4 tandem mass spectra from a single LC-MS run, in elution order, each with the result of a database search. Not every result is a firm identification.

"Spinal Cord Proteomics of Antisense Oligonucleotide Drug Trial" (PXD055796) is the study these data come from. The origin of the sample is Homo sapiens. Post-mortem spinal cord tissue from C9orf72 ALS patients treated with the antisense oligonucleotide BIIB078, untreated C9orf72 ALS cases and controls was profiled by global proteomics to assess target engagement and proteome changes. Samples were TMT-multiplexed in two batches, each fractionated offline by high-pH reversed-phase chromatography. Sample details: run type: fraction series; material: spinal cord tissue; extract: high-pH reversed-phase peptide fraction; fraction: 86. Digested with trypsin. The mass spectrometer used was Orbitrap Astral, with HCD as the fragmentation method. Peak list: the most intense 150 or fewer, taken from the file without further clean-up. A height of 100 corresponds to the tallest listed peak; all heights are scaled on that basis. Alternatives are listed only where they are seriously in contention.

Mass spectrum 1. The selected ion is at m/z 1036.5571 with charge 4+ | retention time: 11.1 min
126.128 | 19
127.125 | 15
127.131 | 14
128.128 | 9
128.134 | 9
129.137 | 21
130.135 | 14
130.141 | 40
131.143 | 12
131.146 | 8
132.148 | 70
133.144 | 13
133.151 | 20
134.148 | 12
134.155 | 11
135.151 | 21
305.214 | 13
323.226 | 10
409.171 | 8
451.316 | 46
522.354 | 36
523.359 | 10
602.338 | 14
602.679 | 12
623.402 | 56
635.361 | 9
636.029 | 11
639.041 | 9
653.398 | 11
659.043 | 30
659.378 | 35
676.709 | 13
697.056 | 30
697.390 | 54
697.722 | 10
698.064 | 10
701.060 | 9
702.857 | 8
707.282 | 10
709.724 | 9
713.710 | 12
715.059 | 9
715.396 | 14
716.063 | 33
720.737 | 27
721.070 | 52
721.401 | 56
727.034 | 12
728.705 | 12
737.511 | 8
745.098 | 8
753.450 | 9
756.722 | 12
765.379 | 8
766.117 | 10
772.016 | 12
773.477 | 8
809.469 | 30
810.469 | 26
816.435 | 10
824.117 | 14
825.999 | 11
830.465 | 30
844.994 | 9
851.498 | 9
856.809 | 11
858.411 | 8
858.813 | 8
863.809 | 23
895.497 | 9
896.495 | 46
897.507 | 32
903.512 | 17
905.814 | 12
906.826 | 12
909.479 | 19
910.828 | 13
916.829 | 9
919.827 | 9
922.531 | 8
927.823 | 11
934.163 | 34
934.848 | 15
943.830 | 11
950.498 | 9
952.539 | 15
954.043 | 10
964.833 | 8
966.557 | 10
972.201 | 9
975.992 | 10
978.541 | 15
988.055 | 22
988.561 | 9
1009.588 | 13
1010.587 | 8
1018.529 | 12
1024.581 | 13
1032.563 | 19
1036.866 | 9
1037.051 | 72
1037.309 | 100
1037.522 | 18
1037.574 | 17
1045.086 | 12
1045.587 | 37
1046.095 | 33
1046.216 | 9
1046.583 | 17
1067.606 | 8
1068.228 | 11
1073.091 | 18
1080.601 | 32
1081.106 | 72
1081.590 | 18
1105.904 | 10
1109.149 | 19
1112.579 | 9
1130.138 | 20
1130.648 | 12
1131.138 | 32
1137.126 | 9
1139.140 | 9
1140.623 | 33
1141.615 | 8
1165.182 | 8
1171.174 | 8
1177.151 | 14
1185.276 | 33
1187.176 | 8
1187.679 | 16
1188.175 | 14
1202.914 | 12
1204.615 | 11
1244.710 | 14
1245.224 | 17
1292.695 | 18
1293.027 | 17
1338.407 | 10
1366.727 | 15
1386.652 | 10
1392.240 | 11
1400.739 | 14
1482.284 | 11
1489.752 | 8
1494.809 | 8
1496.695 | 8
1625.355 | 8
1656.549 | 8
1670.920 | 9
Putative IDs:
#1 (tmtpro)-K(tmtpro)PRPTR(cit)AEGSDVANAVLDGADC(cam)IMLSGETAK(tmtpro) (45%)
#2 (tmtpro)-K(tmtpro)PR(cit)PTRAEGSDVANAVLDGADC(cam)IMLSGETAK(tmtpro) (30%)
Labelled peaks, taking the likeliest candidate: {"126.128": "reporter ion", "127.125": "reporter ion", "127.131": "reporter ion", "128.128": "reporter ion", "128.134": "reporter ion", "129.137": "reporter ion", "130.135": "reporter ion", "130.141": "reporter ion", "131.143": "reporter ion", "131.146": "reporter ion", "132.148": "reporter ion", "133.144": "reporter ion", "133.151": "reporter ion", "134.148": "reporter ion", "134.155": "reporter ion", "135.151": "reporter ion", "305.214": "cleaved tag", "451.316": "y1", "522.354": "y2", "523.359": "y2 iso1", "602.338": "b11+++", "623.402": "y3", "635.361": "b12+++", "659.043": "b13+++", "659.378": "b13+++ iso1", "697.056": "b14+++", "697.390": "b14+++ iso1", "697.722": "b14+++ iso2", "720.737": "b15+++", "721.070": "b15+++ iso1", "721.401": "b15+++ iso2", "737.511": "b1", "773.477": "b8++", "809.469": "y5", "810.469": "y5 iso1", "896.495": "y6", "897.507": "y6 iso1", "910.828": "b21+++", "952.539": "b12++", "988.055": "b13++", "988.561": "b13++ iso1", "1009.588": "y7", "1010.587": "y7 iso1", "1045.086": "b14++", "1080.601": "b15++", "1081.106": "b15++ iso1", "1130.138": "b16++", "1130.648": "b16++ iso1", "1140.623": "y8"}

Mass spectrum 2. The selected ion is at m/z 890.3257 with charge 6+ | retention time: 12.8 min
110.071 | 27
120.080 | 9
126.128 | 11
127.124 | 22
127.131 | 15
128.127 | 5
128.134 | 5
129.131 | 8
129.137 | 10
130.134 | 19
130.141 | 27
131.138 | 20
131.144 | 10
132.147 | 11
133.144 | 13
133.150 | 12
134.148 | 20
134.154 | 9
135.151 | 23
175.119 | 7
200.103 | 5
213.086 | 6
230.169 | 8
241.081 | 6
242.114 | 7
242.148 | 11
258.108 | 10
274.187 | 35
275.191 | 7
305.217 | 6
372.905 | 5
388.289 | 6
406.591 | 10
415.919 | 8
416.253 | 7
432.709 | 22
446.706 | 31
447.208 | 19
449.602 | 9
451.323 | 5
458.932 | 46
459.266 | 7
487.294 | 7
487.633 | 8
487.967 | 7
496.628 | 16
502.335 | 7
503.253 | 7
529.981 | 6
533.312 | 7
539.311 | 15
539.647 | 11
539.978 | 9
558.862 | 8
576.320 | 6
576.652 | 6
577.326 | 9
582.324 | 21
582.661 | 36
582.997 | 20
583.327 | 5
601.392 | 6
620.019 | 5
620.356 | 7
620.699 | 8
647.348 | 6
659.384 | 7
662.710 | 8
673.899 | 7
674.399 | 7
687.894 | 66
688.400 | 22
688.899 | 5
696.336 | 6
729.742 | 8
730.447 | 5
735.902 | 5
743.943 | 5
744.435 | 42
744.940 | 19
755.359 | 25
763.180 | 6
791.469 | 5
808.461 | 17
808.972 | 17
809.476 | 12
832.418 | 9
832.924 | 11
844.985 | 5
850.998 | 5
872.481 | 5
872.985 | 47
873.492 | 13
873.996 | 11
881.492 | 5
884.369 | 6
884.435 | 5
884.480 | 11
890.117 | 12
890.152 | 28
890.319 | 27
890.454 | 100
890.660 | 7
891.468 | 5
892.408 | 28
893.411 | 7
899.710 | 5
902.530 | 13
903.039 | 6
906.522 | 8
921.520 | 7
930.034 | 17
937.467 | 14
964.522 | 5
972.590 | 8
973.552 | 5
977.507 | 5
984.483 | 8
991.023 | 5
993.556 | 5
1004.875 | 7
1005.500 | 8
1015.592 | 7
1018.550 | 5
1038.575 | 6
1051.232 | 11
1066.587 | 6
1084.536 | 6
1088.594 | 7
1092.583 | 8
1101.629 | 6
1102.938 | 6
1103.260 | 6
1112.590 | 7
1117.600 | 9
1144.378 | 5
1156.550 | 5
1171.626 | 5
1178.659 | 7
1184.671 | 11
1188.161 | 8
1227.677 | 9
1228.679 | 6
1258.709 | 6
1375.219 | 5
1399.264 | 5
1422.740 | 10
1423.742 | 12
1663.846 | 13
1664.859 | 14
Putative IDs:
#1 (tmtpro)-K(tmtpro)LHEEEIQELQAQIQEQHVQIDVDVSK(tmtpro)PDLTAALRDVR as its M+3 isotope (65%)
#2 (tmtpro)-K(tmtpro)LHEEEIQELQAQIQ(deam)EQHVQIDVDVSK(tmtpro)PDLTAALRDVR as its M+2 isotope (5%)
#3 (tmtpro)-K(tmtpro)LHEEEIQELQAQIQEQHVQ(deam)IDVDVSK(tmtpro)PDLTAALRDVR as its M+2 isotope (5%)
#4 (tmtpro)-K(tmtpro)LHEEEIQELQAQ(deam)IQEQHVQIDVDVSK(tmtpro)PDLTAALRDVR as its M+2 isotope (5%)
Labelled peaks, taking the likeliest candidate: {"110.071": "immonium H", "126.128": "reporter ion", "127.124": "reporter ion", "127.131": "reporter ion", "128.127": "reporter ion", "128.134": "reporter ion", "129.131": "reporter ion", "129.137": "reporter ion", "130.134": "reporter ion", "130.141": "reporter ion", "131.138": "reporter ion", "131.144": "reporter ion", "132.147": "reporter ion", "133.144": "reporter ion", "133.150": "reporter ion", "134.148": "reporter ion", "134.154": "reporter ion", "135.151": "reporter ion", "175.119": "y1", "274.187": "y2", "275.191": "y2 iso1", "372.905": "b4+++", "415.919": "b5+++", "416.253": "b5+++ iso1", "458.932": "b6+++", "459.266": "b6+++ iso1", "496.628": "b7+++", "539.311": "b8+++", "539.647": "b8+++ iso1", "539.978": "b8+++ iso2", "558.862": "b4++", "582.324": "b9+++", "582.661": "b9+++ iso1", "582.997": "b9+++ iso2", "583.327": "b9+++ iso3", "620.019": "b10+++", "620.356": "b10+++ iso1", "662.710": "b11+++", "687.894": "b6++", "688.400": "b6++ iso1", "688.899": "b6++ iso2", "744.435": "b7++", "744.940": "b7++ iso1", "808.461": "b8++", "872.985": "b9++", "873.492": "b9++ iso1", "873.996": "b9++ iso2", "884.480": "y8-NH3", "993.556": "b11++", "1092.583": "b22+++", "1112.590": "y10-NH3"}

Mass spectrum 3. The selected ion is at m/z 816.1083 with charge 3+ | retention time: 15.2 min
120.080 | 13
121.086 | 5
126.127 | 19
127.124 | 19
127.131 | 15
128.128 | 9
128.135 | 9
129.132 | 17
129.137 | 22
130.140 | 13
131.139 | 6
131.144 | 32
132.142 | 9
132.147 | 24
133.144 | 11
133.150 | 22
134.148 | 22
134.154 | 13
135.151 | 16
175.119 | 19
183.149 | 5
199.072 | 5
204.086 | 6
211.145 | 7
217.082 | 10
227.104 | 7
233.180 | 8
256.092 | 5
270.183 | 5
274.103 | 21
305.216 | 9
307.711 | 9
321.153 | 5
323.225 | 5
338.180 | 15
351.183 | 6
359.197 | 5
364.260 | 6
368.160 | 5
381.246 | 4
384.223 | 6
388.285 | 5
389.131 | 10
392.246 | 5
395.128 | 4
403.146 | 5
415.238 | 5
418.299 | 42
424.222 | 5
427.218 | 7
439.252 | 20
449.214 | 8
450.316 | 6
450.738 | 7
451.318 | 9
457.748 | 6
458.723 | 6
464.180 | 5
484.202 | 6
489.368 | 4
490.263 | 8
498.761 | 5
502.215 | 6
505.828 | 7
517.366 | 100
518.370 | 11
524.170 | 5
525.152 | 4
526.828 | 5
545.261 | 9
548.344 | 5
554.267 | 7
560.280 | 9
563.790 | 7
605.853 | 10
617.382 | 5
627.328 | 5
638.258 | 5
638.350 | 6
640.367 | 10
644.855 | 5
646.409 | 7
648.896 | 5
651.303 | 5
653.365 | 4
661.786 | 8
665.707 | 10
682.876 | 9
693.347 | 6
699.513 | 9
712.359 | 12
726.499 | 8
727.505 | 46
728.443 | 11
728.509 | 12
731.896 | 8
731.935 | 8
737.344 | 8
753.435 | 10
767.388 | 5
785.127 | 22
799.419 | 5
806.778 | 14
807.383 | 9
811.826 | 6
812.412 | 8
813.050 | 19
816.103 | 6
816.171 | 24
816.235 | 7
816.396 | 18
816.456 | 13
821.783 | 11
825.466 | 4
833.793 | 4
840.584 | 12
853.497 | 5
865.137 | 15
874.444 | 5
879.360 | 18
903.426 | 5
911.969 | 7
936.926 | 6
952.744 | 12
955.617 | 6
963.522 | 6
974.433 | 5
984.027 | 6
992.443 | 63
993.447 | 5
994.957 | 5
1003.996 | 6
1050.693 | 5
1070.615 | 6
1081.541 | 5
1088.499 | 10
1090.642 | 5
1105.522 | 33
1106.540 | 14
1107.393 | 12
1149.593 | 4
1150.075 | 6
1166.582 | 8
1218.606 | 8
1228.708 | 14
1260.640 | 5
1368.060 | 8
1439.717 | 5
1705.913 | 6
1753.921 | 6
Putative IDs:
#1 (tmtpro)-LVPLLDTGDIIIDGGNSE(-h2o)YR (50%)
#2 (tmtpro)-LVPLLDTGDIIIDGGNS(-h2o)EYR (20%)
#3 (tmtpro)-LVPLLDTGDIIID(-h2o)GGNSEYR (20%)
Labelled peaks, taking the likeliest candidate: {"126.127": "reporter ion", "127.124": "reporter ion", "127.131": "reporter ion", "128.128": "reporter ion", "128.135": "reporter ion", "129.132": "reporter ion", "129.137": "reporter ion", "130.140": "reporter ion", "131.139": "reporter ion", "131.144": "reporter ion", "132.142": "reporter ion", "132.147": "reporter ion", "133.144": "reporter ion", "133.150": "reporter ion", "134.148": "reporter ion", "134.154": "reporter ion", "135.151": "reporter ion", "175.119": "y1", "256.092": "internal-DTG-H2O", "274.103": "internal-DTG", "305.216": "cleaved tag", "321.153": "y2-NH3", "338.180": "y2", "389.131": "internal-DTGD", "418.299": "b1", "439.252": "internal-PLLD", "449.214": "y3", "489.368": "a2", "517.366": "b2", "518.370": "b2 iso1", "727.505": "b4", "728.509": "b4 iso1", "737.344": "y14-H2O++", "816.103": "precursor+++", "840.584": "b5", "879.360": "y8", "955.617": "b6", "974.433": "y9-H2O", "992.443": "y9", "993.447": "y9 iso1", "1088.499": "y10-NH3", "1105.522": "y10", "1218.606": "y11", "1228.708": "b9"}

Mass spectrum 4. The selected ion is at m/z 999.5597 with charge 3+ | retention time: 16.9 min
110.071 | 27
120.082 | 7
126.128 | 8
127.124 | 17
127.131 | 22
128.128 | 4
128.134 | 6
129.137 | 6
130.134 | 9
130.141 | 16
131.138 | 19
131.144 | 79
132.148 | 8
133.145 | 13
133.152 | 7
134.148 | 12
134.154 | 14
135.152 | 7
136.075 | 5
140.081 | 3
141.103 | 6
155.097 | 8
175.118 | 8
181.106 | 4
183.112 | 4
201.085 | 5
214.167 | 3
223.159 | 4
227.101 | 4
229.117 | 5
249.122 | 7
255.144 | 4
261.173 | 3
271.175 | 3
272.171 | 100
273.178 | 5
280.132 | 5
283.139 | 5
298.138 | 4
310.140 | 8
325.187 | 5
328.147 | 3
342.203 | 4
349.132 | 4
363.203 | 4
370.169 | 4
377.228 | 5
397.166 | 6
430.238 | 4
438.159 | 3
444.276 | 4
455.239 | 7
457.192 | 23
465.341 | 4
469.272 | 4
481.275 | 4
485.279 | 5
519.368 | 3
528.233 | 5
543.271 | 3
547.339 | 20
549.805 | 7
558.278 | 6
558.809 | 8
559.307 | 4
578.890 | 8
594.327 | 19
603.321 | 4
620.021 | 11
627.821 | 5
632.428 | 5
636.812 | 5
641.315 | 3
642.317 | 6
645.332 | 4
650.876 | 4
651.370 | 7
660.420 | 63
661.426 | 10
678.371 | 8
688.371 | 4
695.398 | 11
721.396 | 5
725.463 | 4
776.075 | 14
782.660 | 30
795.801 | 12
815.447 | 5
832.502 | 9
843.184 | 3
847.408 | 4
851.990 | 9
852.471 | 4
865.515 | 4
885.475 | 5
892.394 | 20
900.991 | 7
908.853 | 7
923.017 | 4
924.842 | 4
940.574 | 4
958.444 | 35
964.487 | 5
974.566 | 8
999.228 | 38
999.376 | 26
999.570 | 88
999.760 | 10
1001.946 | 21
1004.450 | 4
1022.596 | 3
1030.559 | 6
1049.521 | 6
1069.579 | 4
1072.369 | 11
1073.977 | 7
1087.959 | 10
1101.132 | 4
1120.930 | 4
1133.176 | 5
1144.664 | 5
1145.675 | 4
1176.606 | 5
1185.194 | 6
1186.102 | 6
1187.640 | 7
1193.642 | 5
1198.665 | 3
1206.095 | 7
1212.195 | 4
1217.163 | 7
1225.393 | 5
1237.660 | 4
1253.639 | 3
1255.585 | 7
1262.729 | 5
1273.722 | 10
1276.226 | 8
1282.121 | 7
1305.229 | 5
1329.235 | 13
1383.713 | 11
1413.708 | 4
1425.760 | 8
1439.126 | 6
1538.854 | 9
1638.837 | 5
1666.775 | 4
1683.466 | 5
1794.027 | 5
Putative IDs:
#1 (tmtpro)-ELIPTEEALRLLDAQLATGGIVDPR as its M+2 isotope (45%)
#2 (tmtpro)-ELIPTEEALRLLDAQ(deam)LATGGIVDPR as its M+1 isotope (10%)
Labelled peaks, taking the likeliest candidate: {"126.128": "reporter ion", "127.124": "reporter ion", "127.131": "reporter ion", "128.128": "reporter ion", "128.134": "reporter ion", "129.137": "reporter ion", "130.134": "reporter ion", "130.141": "reporter ion", "131.138": "reporter ion", "131.144": "reporter ion", "132.148": "reporter ion", "133.145": "reporter ion", "133.152": "reporter ion", "134.148": "reporter ion", "134.154": "reporter ion", "135.152": "reporter ion", "175.118": "y1", "255.144": "y2-NH3", "272.171": "y2", "273.178": "y2 iso1", "310.140": "internal-PTE-H2O", "328.147": "internal-PTE", "342.203": "internal-LLD", "370.169": "y3-NH3", "457.192": "internal-PTEE", "547.339": "b2", "632.428": "a3", "641.315": "internal-PTEEAL", "642.317": "internal-PTEEAL iso1", "660.420": "b3", "661.426": "b3 iso1", "885.475": "y9", "1187.640": "b8", "1198.665": "b20++", "1425.760": "y14", "1538.854": "y15"}